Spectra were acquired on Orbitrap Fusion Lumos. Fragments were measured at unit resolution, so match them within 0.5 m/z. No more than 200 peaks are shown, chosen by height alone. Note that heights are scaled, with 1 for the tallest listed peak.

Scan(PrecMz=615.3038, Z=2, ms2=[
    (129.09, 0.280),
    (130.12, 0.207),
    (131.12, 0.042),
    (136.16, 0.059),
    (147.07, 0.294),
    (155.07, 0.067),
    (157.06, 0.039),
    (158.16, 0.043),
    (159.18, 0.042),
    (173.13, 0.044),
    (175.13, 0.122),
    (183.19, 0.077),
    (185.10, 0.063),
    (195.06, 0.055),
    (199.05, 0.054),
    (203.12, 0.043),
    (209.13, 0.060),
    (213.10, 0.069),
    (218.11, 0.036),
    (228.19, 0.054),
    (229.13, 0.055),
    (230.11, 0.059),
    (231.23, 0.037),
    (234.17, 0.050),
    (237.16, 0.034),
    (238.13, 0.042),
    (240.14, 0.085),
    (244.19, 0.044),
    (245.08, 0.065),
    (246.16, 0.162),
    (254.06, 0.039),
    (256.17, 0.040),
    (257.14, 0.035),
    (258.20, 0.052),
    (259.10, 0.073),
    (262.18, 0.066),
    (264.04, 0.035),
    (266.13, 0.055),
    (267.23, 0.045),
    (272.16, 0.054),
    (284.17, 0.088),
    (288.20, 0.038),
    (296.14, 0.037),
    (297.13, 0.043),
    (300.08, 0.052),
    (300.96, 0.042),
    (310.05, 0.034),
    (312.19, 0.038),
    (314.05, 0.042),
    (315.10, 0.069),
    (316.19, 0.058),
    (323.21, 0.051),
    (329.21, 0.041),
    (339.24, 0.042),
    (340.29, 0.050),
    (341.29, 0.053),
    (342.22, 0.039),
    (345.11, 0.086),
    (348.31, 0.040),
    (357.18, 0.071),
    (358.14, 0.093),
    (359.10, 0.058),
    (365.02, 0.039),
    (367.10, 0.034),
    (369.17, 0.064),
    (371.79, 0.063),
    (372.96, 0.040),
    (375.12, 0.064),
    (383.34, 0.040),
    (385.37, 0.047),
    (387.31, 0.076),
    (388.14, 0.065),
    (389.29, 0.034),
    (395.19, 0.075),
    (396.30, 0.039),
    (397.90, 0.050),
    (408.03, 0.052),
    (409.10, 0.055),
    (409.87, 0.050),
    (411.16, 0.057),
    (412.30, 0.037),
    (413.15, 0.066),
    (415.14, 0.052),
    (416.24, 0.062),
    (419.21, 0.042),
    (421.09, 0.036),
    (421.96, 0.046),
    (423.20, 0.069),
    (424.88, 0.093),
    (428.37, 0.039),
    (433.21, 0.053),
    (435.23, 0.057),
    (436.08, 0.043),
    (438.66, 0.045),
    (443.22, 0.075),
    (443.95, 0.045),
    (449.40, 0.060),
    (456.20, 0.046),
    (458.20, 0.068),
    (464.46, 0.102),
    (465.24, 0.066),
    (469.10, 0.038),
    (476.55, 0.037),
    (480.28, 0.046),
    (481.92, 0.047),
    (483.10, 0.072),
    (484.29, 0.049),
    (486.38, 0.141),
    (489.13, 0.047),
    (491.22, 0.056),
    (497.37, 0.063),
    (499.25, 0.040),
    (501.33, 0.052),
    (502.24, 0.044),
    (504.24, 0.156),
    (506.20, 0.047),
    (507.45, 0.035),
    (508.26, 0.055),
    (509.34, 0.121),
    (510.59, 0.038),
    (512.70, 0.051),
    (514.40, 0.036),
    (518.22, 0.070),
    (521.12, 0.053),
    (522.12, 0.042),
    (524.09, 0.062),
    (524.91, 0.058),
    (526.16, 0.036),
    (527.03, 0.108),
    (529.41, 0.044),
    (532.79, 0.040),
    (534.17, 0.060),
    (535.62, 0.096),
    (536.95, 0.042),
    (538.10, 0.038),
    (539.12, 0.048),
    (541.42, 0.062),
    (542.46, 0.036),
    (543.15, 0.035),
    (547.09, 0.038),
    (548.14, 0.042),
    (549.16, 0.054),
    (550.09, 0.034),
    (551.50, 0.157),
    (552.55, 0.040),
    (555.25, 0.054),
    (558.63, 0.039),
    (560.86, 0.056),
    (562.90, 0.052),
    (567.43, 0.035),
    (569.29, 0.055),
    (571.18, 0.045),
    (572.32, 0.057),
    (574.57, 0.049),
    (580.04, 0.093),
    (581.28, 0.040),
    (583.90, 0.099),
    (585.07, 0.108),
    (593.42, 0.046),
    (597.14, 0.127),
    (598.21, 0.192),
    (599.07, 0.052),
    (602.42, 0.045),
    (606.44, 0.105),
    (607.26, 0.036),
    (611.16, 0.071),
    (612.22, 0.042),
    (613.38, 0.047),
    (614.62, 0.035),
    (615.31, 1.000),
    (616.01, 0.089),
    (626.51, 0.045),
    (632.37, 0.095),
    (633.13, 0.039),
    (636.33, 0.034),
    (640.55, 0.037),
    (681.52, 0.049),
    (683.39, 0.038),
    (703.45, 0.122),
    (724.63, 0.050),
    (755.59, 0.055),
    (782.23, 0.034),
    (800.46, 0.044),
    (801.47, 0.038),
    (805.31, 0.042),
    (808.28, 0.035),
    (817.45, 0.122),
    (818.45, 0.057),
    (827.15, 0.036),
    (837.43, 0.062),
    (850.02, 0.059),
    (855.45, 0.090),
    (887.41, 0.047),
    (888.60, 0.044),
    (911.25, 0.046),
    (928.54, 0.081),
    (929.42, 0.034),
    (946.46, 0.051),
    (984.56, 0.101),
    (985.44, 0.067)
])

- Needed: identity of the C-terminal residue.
  K = lysine.

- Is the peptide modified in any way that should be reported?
  Yes; ammonia loss on the N-terminus.

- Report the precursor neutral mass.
  Subtract 1.00728 from the m/z and multiply the result by 2: 1228.593 Da.

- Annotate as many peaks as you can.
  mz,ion
147.07,y(1)
246.16,y(2)
375.12,y(3)
504.24,y(4)
632.37,y(5)
703.45,y(6)
817.45,y(7)
946.46,y(8)
284.17,b(3)
413.15,b(4)
598.21,b(6)
855.45,b(8)
984.56,b(9)
129.09,y(1)-H2O
228.19,y(2)-H2O
266.13,b(3)-H2O
155.07,a(2)
606.44,parent-H2O++
599.07,b(6) iso1
818.45,y(7) iso1
985.44,b(9) iso1

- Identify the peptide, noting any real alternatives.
  (-nh3)-QATENAKEEVK, probability 99%

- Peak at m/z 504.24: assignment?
  m/z 504.24 is labelled y(4), which refers to the last 4 residues (EEVK), charge 1+.

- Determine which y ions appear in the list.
  y1, y2, y3, y4, y5, y6, y7 and y8.

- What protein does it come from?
  Elongation factor 1-gamma (Eef1g, Q9D8N0), residues 126 to 136.